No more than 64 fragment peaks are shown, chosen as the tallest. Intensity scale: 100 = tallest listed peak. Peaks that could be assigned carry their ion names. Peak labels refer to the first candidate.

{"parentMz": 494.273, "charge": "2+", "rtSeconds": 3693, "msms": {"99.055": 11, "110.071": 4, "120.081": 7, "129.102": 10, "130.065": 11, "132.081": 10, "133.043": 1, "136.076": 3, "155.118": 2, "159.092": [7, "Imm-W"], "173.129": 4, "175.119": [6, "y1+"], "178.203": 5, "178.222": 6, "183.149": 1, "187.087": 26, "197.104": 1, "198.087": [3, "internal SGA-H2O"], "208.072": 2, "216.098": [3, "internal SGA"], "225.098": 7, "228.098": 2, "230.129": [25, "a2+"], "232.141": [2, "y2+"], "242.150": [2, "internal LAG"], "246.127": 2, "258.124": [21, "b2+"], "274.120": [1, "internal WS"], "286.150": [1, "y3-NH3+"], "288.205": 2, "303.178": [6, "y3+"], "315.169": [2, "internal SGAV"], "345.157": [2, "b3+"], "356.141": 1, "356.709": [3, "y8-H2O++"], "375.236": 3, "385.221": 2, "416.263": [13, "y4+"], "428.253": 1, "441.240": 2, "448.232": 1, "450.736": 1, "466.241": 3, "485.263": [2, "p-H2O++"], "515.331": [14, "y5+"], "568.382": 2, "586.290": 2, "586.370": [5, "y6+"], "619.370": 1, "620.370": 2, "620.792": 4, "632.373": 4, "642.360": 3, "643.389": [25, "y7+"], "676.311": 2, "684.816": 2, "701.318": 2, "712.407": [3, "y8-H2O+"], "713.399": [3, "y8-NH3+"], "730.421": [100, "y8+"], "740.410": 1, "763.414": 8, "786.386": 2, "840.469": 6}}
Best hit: AWSGAVLAGR [0.99]
Modified residues: none; Molecular formula: C44H70N14O12; Calculated mass: 986.5298 Da; Bond coverage: 8 of 9; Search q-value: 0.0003; Peptide ends: one end was not made by the enzyme; Order not fixed by the main ion series: A1-W2

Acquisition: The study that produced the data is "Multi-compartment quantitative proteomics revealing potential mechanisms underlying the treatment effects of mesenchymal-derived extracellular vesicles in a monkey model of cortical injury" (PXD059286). Species sampled: Macaca mulatta. Conditions of this sample: material: depleted plasma; health: cortical injury of primary motor cortex; time: 14 days after injury (before second infusion). Protease: trypsin. Note that the data were acquired on Orbitrap Fusion Lumos with HCD fragmentation.